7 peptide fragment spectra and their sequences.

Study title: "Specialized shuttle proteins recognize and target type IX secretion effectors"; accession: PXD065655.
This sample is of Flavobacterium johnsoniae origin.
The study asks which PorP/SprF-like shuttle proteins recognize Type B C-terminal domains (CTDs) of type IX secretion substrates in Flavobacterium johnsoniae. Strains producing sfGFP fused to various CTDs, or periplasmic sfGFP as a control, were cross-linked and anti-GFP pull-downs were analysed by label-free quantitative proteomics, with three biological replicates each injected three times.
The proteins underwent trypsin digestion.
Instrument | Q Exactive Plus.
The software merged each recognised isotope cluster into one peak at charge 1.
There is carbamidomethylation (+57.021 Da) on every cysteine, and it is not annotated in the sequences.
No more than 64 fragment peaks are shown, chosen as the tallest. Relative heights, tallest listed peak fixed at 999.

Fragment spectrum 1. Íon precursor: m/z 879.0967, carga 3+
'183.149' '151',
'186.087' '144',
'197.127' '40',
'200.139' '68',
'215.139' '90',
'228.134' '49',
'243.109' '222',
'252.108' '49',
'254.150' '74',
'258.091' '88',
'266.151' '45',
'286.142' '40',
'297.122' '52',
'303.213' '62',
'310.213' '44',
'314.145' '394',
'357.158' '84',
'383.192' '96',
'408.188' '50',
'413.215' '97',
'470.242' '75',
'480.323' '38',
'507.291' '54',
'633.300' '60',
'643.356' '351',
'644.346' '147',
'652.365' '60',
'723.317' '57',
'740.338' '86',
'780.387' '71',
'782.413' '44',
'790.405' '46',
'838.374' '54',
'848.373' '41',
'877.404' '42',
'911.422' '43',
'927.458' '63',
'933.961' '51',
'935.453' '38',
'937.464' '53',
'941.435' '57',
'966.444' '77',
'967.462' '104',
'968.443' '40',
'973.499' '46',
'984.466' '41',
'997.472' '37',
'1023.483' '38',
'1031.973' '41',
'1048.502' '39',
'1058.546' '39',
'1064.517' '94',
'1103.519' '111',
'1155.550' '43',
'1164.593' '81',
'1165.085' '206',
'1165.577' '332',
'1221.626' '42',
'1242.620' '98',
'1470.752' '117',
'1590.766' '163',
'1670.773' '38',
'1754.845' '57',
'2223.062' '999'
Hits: {"NAGAVPCVLYGGNQAVHFSADAAAFK": "high, 90%"}
Error: +1.3 ppm
Share of listed intensity explained: 46%
Organism: Flavobacterium johnsoniae
Order taken from the database: N1-A2, P6-V8, L9-Y10, G11-V16, S19-D21, A22-K26
Peaks accounted for: 186.09 is b2; 197.13 is int VP; 228.13 is int GAV; 243.11 is b3; 254.15 is y5++; 258.09 is int PC; 297.12 is b4-NH3; 314.15 is b4; 357.16 is int VPC; 413.22 is b5; 470.24 is int PCVL; 507.29 is y5; 780.39 is y8; 927.46 is y9; 933.96 is y18++; 1064.52 is y10; 1103.52 is y21-NH3++; 1590.77 is y16; 2223.06 is y21

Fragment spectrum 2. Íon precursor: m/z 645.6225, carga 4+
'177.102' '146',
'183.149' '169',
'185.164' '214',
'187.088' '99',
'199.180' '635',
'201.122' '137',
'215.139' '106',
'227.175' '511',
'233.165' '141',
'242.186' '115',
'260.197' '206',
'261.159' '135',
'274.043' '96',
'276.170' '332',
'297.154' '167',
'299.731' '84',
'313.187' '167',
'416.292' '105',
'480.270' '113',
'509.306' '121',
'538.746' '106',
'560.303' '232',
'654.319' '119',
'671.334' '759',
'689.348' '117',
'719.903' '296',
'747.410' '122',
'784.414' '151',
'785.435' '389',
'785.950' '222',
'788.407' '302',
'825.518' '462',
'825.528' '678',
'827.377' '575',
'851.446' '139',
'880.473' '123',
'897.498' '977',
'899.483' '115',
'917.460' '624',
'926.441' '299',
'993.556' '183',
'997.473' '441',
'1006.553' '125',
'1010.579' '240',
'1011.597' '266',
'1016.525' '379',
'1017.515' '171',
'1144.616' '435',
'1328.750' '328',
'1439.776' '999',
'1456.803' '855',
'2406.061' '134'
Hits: {"IIIKGEENLLQAIKVEVEGNELK": "very high, 99%"}
Error: +1.1 ppm
Share of listed intensity explained: 59%
Organism: Flavobacterium johnsoniae
Order taken from the database: K4-N8, A12-I13, G19-E21, L22-K23
Peaks accounted for: 199.18 is a2; 227.18 is b2; 242.19 is y2-H2O; 260.20 is y2; 313.19 is int LQA; 560.30 is y5; 671.33 is y6-H2O; 689.35 is y6; 719.90 is y13-H2O++; 747.41 is y20+++; 785.44 is y14++; 788.41 is y7; 880.47 is b8-NH3; 897.50 is b8; 917.46 is y8; 993.56 is b9-NH3; 1010.58 is b9; 1016.53 is y9; 1144.62 is y10; 1328.75 is y12; 1439.78 is y13-NH3; 1456.80 is y13

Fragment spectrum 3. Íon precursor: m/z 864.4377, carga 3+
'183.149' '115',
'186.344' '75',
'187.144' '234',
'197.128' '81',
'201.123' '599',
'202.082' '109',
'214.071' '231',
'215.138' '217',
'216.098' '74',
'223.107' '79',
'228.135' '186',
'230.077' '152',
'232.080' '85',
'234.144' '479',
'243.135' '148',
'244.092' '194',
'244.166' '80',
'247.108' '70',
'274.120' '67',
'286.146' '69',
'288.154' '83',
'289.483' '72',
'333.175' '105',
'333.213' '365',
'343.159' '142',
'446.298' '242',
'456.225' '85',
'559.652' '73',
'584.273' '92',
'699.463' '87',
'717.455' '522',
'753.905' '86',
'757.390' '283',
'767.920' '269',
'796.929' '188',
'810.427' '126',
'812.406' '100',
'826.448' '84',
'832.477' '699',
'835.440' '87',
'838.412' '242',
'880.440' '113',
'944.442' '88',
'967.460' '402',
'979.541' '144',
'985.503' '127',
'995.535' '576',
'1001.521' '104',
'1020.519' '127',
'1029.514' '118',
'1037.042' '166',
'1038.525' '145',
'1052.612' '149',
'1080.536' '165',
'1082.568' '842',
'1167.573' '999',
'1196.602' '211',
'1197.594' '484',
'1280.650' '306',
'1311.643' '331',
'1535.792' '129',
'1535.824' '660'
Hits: {"SISWVQHSLELNDSYDGTLLVSK": "very high, 99%"}
Error: -0.1 ppm
Share of listed intensity explained: 60%
Organism: Flavobacterium johnsoniae
Order taken from the database: S1-I2, W4-H7, S8-L9, G17-L19, S22-K23
Peaks accounted for: 201.12 is b2; 202.08 is int ND-CO; 215.14 is y4-NH3++; 228.14 is int VQ; 230.08 is int ND; 234.14 is y2; 243.14 is int LE; 274.12 is int SW; 288.15 is b3; 333.21 is y3; 343.16 is int LND; 446.30 is y4; 456.23 is b4-H2O; 717.46 is y7; 810.43 is a7; 832.48 is y8; 838.41 is b7; 995.54 is y9; 1020.52 is b9-H2O; 1038.53 is b9; 1082.57 is y10; 1167.57 is b10; 1197.59 is y11; 1280.65 is b11; 1311.64 is y12

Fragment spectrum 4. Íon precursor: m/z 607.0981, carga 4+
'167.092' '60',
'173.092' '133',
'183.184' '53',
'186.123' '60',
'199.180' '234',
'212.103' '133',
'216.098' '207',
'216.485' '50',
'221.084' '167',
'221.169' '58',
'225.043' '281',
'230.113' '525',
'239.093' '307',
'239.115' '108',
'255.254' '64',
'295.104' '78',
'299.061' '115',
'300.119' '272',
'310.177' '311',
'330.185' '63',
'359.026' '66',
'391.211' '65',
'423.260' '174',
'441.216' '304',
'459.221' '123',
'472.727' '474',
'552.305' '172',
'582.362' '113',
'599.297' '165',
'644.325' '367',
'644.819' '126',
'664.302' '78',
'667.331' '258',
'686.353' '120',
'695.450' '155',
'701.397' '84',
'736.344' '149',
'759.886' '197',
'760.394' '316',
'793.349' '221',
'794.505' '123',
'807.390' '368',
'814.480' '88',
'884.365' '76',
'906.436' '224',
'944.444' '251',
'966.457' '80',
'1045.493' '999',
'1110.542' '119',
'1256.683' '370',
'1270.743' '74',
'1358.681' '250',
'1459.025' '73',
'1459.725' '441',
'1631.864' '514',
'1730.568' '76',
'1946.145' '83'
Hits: {"TGKPVVLVLFDGRPLVITDEEK": "high, 90%"}
Error: +0.2 ppm
Share of listed intensity explained: 17%
Order taken from the database: T1-V6, G12-K22
Peaks accounted for: 582.36 is b6; 686.35 is y12++; 695.45 is b7; 759.89 is y13++; 760.39 is y13++ 13C; 794.51 is b8; 1256.68 is y11; 1631.86 is y14

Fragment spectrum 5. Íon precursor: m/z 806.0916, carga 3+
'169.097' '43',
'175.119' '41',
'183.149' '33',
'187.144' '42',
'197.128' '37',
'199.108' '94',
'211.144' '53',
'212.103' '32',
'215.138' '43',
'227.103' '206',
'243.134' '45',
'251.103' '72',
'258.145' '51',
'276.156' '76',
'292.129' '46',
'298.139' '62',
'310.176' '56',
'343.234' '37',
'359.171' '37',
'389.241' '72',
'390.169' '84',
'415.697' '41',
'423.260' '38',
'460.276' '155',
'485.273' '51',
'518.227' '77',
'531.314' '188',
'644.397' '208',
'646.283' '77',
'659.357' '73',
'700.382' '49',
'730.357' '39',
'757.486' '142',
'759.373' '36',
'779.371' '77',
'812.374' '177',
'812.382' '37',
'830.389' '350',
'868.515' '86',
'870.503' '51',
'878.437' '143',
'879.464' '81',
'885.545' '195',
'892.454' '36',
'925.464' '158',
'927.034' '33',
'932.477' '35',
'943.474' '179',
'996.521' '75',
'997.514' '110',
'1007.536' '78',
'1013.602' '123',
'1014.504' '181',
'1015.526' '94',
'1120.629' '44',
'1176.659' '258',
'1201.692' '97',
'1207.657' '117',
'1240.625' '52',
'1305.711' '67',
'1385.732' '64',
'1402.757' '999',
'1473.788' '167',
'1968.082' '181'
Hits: {"NEKIDETIAPEYQQLLAALEK": "very high, 99%"}
Error: -0.1 ppm
Share of listed intensity explained: 73%
Order taken from the database: N1-I4, D5-T7, E20-K21
Peaks accounted for: 169.10 is int AP; 187.14 is int TI-CO; 197.13 is int TI-H2O; 199.11 is int PE-CO; 215.14 is int TI; 227.10 is int PE; 243.13 is int LE; 258.15 is y2-H2O; 276.16 is y2; 292.13 is int YQ; 298.14 is int APE; 389.24 is y3; 390.17 is int PEY; 415.70 is b7++; 460.28 is y4; 485.27 is b4; 518.23 is int PEYQ; 531.31 is y5; 644.40 is y6; 646.28 is int PEYQQ; 757.49 is y7; 759.37 is int PEYQQL; 812.38 is b7-H2O; 830.39 is b7; 868.52 is y8-NH3; 878.44 is b15-NH3++; 885.55 is y8; 925.46 is b8-H2O; 943.47 is b8; 1013.60 is y9; 1014.50 is b9; 1176.66 is y10; 1240.63 is b11; 1305.71 is y11; 1385.73 is y12-NH3; 1402.76 is y12; 1473.79 is y13

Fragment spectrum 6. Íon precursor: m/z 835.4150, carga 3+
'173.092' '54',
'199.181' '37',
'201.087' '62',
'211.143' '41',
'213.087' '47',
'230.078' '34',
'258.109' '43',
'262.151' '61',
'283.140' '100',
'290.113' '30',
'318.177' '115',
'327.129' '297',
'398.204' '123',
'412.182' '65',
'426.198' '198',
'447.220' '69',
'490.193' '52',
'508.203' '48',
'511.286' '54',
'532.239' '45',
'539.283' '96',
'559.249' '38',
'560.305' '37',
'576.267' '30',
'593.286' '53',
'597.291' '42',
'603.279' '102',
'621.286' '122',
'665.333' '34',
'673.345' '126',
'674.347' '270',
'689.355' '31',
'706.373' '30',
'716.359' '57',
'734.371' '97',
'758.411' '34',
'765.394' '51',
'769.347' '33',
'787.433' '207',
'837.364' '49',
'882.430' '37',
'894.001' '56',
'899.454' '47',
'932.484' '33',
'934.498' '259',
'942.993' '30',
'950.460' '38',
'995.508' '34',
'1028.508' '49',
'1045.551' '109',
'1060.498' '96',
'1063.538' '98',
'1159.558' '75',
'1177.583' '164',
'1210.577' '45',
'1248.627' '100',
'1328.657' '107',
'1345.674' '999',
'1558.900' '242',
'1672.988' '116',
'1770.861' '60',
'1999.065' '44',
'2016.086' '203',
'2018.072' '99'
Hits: {"AEGSYILPDNVPANEFLNLEGNK": "very high, 99%"}
Error: +0.0 ppm
Share of listed intensity explained: 68%
Organism: Flavobacterium johnsoniae
Order taken from the database: A1-E2, S4-Y5, P8-N10, G21-K23
Peaks accounted for: 173.09 is a2; 201.09 is b2; 211.14 is int LP; 213.09 is int PD; 230.08 is int DN; 258.11 is b3; 283.14 is int PAN; 318.18 is y3; 327.13 is b4-H2O; 412.18 is int PANE; 426.20 is int PDNV; 447.22 is y4; 490.19 is b5-H2O; 508.20 is b5; 559.25 is int PANEF; 560.31 is y5; 603.28 is b6-H2O; 621.29 is b6; 673.35 is y12++; 674.35 is y6; 706.37 is a7; 716.36 is b7-H2O; 734.37 is b7; 787.43 is y7; 934.50 is y8; 1060.50 is b10; 1063.54 is y9; 1159.56 is b11; 1177.58 is y10; 1248.63 is y11; 1328.66 is y12-NH3; 1345.67 is y12; 1770.86 is y16

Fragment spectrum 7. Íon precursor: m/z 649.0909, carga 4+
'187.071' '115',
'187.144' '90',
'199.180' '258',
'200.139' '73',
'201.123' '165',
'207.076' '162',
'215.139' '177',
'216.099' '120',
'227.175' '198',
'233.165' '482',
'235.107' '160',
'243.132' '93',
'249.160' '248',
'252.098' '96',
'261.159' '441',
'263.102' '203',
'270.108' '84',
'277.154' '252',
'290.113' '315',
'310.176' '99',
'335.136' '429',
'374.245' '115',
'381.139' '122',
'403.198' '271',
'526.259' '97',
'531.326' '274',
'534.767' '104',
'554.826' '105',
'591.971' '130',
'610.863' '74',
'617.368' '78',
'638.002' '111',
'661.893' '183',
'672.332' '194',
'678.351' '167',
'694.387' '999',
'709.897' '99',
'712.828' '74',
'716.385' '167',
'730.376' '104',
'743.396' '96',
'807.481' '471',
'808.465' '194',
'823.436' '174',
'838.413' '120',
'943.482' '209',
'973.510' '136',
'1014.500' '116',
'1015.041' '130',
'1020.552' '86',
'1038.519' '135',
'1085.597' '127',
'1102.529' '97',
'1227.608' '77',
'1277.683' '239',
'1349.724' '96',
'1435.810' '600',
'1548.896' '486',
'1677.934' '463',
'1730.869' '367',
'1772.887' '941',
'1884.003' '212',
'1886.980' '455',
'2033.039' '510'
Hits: {"GNYLLFLTADHAGAENVIYLKDR": "high, 90%"}
Error: +0.3 ppm
Share of listed intensity explained: 32%
Order taken from the database: G1-Y3, T8-D10, H11-A12, G13-V17, L20-R23
Peaks accounted for: 335.14 is b3; 374.25 is int LLF; 531.33 is y4; 678.35 is y18+++; 694.39 is y5; 743.40 is y13++; 807.48 is y6; 943.48 is y17++; 1227.61 is b11-H2O; 1277.68 is y11; 1772.89 is y16; 2033.04 is y18